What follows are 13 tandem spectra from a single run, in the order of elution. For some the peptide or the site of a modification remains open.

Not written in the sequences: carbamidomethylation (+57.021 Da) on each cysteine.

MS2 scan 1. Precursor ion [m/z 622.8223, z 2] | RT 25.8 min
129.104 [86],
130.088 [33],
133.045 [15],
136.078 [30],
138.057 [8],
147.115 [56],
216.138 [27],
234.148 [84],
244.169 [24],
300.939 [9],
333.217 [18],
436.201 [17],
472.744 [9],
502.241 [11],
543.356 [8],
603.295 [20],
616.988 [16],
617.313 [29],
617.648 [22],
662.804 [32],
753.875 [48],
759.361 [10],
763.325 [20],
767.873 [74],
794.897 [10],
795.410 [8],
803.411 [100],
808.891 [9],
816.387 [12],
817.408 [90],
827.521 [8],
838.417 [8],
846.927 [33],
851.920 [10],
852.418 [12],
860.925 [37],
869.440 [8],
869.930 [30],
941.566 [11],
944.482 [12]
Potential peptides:
1. DAIKEADQEPK as its M+1 isotope (75%)
2. something else (25%)
Interpreted peaks: 129.104: y1-H2O, 130.088: y1-NH3, 147.115: y1, 244.169: y2, 472.744: y8 2+, 816.387: y7, 944.482: y8

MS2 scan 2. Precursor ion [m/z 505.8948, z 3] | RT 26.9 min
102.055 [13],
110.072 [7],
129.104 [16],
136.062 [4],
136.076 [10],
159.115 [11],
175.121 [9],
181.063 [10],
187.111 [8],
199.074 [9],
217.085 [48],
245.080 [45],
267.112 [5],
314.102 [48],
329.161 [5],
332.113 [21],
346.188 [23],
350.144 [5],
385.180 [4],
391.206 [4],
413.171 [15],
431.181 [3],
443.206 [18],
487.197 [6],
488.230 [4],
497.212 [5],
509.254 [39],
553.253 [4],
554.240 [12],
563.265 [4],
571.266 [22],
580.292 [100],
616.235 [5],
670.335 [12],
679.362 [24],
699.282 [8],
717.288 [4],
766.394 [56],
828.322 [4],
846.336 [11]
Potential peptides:
1. HEGYETEVQN(-nh3)NGR (65%)
2. HEGYETEVQNN(-nh3)GR (5%)
3. something else (30%)
Same sequence; the site is what is uncertain.
Interpreted peaks for the first candidate: 102.055: Imm-E, 110.072: Imm-H, 136.076: Imm-Y, 175.121: y1, 267.112: b2, 329.161: y3-NH3, 346.188: y3, 350.144: b6-H2O 2+, 443.206: y4, 487.197: b4, 554.240: y5-NH3, 571.266: y5, 616.235: b5, 670.335: y6, 699.282: b6-H2O, 717.288: b6, 828.322: b7-H2O, 846.336: b7

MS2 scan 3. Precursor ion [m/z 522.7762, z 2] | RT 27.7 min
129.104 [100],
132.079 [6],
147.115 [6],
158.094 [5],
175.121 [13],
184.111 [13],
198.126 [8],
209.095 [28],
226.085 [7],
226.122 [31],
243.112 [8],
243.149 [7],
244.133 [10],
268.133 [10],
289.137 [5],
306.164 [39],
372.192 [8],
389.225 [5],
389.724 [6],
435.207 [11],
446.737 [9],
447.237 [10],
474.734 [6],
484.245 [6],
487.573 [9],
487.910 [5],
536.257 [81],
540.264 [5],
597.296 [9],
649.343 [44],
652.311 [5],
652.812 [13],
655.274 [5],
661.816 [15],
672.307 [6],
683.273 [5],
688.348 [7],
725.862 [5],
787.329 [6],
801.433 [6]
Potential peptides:
1. NQLHEAGFK as its M+1 isotope (45%)
2. something else (55%)
Interpreted peaks: 147.115: y1, 226.085: b2-NH3, 243.112: b2, 688.348: y6, 801.433: y7

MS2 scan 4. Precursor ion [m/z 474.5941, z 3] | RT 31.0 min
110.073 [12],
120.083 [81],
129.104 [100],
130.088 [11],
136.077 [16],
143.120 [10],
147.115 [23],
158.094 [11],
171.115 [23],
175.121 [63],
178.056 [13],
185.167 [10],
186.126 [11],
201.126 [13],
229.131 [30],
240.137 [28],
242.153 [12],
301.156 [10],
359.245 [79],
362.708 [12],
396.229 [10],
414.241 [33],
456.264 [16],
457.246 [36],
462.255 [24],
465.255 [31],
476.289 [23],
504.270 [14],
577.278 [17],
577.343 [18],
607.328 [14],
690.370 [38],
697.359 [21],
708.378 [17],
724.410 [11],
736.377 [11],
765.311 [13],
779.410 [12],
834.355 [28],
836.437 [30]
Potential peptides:
1. DGKLPADFTSNKK as its M+1 isotope (90%)
Bond coverage: 6 of 12
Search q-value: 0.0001
Order not fixed by the main ion series: D1-K3, P5-D7, S10-K12
Interpreted peaks: 120.083: Imm-F, 129.104: y1-H2O, 130.088: y1-NH3, 147.115: y1, 301.156: b3, 362.708: y6 2+, 396.229: b4-H2O, 414.241: b4, 476.289: y4, 504.270: y9 2+, 577.343: y5, 697.359: b7, 724.410: y6

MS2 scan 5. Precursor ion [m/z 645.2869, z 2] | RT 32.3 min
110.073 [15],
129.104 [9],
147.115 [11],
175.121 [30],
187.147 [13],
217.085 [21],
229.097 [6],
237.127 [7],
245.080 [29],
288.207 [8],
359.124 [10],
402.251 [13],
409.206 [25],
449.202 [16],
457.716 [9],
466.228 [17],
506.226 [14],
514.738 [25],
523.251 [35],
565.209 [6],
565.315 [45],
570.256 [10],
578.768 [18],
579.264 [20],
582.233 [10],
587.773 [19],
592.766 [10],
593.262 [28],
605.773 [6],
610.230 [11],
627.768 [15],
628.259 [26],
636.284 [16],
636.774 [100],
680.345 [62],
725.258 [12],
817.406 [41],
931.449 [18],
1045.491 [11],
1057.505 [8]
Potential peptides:
1. DENNHDYNLR (99%)
Bond coverage: 9 of 9
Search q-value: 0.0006
Order not fixed by the main ion series: none
Interpreted peaks: 110.073: Imm-H, 175.121: y1, 217.085: a2, 229.097: int NN, 245.080: b2, 288.207: y2, 359.124: b3, 402.251: y3, 409.206: y6 2+, 457.716: y7-NH3 2+, 466.228: y7 2+, 514.738: y8-NH3 2+, 523.251: y8 2+, 565.315: y4, 578.768: y9-H2O 2+, 579.264: y9-NH3 2+, 582.233: a5, 587.773: y9 2+, 610.230: b5, 636.284: precursor-H2O 2+, 636.774: precursor-NH3 2+, 680.345: y5, 725.258: b6, 817.406: y6, 931.449: y7, 1045.491: y8

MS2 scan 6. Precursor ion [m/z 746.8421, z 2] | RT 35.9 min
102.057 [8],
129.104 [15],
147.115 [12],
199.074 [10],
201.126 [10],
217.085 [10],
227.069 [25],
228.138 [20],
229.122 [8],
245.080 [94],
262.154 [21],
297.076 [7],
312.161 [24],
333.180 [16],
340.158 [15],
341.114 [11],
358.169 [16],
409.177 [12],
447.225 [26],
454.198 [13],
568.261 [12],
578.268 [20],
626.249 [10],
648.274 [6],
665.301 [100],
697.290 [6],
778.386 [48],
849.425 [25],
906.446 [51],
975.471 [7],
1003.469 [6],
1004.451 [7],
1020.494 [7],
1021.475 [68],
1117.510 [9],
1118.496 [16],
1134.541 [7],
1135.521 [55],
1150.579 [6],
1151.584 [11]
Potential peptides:
1. EDINN(deam)GAISMNGEK (99%)
Bond coverage: 11 of 13
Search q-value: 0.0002
Order not fixed by the main ion series: E1-D2, G12-E13
Interpreted peaks: 102.057: a1, 129.104: y1-H2O, 147.115: y1, 201.126: int IS, 217.085: a2, 227.069: b2-H2O, 228.138: int IN, 229.122: int DI, 245.080: b2, 333.180: y3, 340.158: b3-H2O, 358.169: b3, 447.225: y4, 454.198: b4-H2O, 568.261: y11 2+, 578.268: y5, 626.249: b6-H2O, 648.274: y6-NH3, 665.301: y6, 697.290: b7-H2O, 778.386: y7, 849.425: y8, 906.446: y9, 1003.469: y10-H2O, 1004.451: y10-NH3, 1021.475: y10, 1117.510: y11-H2O, 1118.496: y11-NH3, 1135.521: y11

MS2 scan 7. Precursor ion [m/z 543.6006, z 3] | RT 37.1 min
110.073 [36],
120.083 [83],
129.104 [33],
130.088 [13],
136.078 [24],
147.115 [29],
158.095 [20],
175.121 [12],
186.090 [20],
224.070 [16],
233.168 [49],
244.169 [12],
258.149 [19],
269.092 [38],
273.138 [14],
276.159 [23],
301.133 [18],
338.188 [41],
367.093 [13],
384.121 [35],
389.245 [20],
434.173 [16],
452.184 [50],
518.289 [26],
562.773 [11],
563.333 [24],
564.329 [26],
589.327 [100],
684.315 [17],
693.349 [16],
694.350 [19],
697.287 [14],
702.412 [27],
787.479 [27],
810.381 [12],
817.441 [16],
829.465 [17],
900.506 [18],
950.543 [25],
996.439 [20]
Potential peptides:
1. FINEKGEIEDDYR as its M+1 isotope (99%)
Bond coverage: 7 of 12
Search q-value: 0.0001
Order not fixed by the main ion series: F1-I2, N3-E4, G6-E7, E9-D11
Interpreted peaks: 120.083: Imm-F, 136.078: Imm-Y, 158.095: y1-NH3, 175.121: y1, 233.168: a2, 338.188: y2, 562.773: y9 2+, 684.315: y11 2+, 697.287: y5, 810.381: y6, 996.439: y8

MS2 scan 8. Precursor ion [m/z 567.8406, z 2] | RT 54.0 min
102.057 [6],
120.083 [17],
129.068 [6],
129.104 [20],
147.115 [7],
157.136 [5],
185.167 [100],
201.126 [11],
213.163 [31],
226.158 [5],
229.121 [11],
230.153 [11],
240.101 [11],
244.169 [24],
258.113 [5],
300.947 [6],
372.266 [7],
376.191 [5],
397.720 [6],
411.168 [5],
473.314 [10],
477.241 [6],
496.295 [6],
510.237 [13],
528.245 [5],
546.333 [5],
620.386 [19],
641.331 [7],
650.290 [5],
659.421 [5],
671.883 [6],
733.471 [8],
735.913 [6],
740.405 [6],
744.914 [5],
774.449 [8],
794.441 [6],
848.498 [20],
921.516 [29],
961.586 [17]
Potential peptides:
1. VIFDLTQAVK as its M+1 isotope (99%)
Bond coverage: 5 of 9
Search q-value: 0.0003
Order not fixed by the main ion series: V1-I2, T6-V9
Interpreted peaks: 120.083: Imm-F, 129.104: y1-H2O, 147.115: y1, 185.167: a2, 201.126: int DL-CO, 213.163: b2, 229.121: int DL, 376.191: int IFD, 477.241: int FDLT, 546.333: y5, 659.421: y6, 774.449: y7, 921.516: y8

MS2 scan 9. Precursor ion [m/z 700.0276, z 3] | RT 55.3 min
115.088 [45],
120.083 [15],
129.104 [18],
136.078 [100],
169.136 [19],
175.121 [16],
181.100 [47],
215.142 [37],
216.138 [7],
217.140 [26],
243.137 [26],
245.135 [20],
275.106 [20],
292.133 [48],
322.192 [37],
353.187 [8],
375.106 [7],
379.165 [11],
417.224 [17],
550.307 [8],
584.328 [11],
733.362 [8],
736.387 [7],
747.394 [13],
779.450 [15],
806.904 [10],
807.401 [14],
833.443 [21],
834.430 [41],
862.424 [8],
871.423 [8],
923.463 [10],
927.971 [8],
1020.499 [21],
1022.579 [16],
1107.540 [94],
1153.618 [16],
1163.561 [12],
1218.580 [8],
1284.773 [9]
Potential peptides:
1. EIIEAYSKN(deam)GGTPWLDFR as its M+1 isotope (85%)
2. something else (15%)
Bond coverage: 8 of 17
Order not fixed by the main ion series: E1-I2, A5-T12, L15-D16
Interpreted peaks: 120.083: Imm-F, 136.078: Imm-Y, 175.121: y1, 215.142: a2, 243.137: b2, 322.192: y2, 417.224: y6 2+, 550.307: y4, 736.387: y5, 806.904: y14 2+, 807.401: y14 2+ isotope, 833.443: y6, 862.424: y15-H2O 2+, 871.423: y15 2+, 927.971: y16 2+

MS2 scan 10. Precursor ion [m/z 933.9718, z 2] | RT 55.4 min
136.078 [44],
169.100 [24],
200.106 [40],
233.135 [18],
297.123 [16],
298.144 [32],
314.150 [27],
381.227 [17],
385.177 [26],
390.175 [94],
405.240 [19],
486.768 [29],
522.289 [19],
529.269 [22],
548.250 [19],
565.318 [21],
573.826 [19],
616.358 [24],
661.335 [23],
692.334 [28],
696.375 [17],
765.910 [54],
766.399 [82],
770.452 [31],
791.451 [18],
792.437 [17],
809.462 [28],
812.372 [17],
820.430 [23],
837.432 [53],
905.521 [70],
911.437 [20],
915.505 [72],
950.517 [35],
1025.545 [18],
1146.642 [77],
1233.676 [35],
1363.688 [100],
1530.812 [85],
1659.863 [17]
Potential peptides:
1. IEM(ox)LPNGAIVVDEYMR as its M+1 isotope (35%)
2. something else (65%)
Interpreted peaks: 136.078: Imm-Y, 390.175: b3, 812.372: y6, 911.437: y7, 1363.688: y12

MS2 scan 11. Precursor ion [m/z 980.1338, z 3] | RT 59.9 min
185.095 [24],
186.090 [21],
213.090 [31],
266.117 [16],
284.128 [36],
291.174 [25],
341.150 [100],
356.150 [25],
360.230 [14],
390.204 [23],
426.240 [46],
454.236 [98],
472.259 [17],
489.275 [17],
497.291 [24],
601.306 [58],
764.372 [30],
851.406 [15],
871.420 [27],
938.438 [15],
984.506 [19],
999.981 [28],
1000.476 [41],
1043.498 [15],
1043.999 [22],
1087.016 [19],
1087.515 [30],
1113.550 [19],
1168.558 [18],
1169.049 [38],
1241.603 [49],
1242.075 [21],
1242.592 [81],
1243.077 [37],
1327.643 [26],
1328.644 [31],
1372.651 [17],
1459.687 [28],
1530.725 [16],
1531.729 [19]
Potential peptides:
1. DPAGLFYSSPEELASMGAEINMEHNVK as its M+2 isotope (99%)
Bond coverage: 17 of 26
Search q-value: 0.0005
Order not fixed by the main ion series: D1-P2, P10-L13, G17-A18, N21-E23, N25-K27
Interpreted peaks: 185.095: a2, 213.090: b2, 266.117: b3-H2O, 284.128: b3, 341.150: b4, 356.150: int PEE, 360.230: y3, 426.240: a5, 454.236: b5, 497.291: y4, 601.306: b6, 764.372: b7, 851.406: b8, 871.420: y7, 938.438: b9, 984.506: y8, 999.981: y18 2+, 1000.476: y18 2+ isotope, 1043.498: y19 2+, 1043.999: y19 2+ isotope, 1087.016: y20 2+, 1087.515: y20 2+ isotope, 1113.550: y9, 1241.603: y11, 1242.075: y22 2+, 1372.651: y12, 1459.687: y13, 1530.725: y14, 1531.729: y14 isotope

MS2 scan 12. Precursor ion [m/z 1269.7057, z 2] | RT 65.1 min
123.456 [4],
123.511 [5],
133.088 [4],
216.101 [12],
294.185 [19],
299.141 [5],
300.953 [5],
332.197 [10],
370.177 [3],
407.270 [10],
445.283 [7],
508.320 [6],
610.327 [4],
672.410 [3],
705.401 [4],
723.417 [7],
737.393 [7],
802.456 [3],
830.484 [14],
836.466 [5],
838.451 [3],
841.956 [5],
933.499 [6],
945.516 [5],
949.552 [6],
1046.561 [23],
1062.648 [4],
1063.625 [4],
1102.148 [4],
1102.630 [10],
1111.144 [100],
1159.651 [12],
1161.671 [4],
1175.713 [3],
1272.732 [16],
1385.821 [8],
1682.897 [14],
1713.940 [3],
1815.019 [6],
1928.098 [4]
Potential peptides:
1. NTTPPVLTNDVILITDGTNLLNAK as its M+1 isotope (99%)
Bond coverage: 13 of 23
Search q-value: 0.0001
Order not fixed by the main ion series: N1-T2, P4-V6, T8-V11, G17-T18, N19-L20, N22-K24
Interpreted peaks: 216.101: b2, 294.185: int PPV, 299.141: b3-H2O, 332.197: y3, 407.270: int PPVL, 445.283: y4, 508.320: int PPVLT, 610.327: b6, 672.410: y6, 705.401: b7-H2O, 723.417: b7, 830.484: y8, 945.516: y9, 1046.561: y10, 1102.630: y21-NH3 2+, 1111.144: y21 2+, 1159.651: y11, 1161.671: y22 2+, 1272.732: y12, 1385.821: y13, 1815.019: y17, 1928.098: y18

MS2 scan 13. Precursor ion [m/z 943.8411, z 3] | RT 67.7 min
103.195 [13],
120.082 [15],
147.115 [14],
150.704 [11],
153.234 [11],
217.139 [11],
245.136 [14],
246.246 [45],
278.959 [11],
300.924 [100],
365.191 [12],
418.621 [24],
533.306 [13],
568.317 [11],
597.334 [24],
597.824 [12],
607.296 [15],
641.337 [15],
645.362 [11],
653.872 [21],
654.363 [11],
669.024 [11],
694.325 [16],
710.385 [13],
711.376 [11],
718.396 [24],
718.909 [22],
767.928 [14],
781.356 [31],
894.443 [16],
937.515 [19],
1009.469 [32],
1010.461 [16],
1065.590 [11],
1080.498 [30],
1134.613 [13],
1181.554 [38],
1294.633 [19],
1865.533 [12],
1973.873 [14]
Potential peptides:
1. INLAHGALFQQLEVLTADLSSGNASMK as its M+1 isotope (99%)
Bond coverage: 15 of 26
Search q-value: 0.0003
Order not fixed by the main ion series: I1-F9, G22-A24, S25-M26
Interpreted peaks: 120.082: Imm-F, 147.115: y1, 365.191: y3, 533.306: b10 2+, 597.334: b11 2+, 607.296: y6, 645.362: b12-NH3 2+, 653.872: b12 2+, 694.325: y7, 718.396: b13 2+, 767.928: b14 2+, 781.356: y8, 894.443: y9, 937.515: b9, 1009.469: y10, 1065.590: b10, 1080.498: y11, 1181.554: y12, 1294.633: y13

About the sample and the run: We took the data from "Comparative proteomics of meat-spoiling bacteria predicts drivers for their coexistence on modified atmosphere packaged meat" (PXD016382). Proteolytic enzyme: trypsin. Fragment spectra were generated by HCD and measured on Q Exactive HF-X.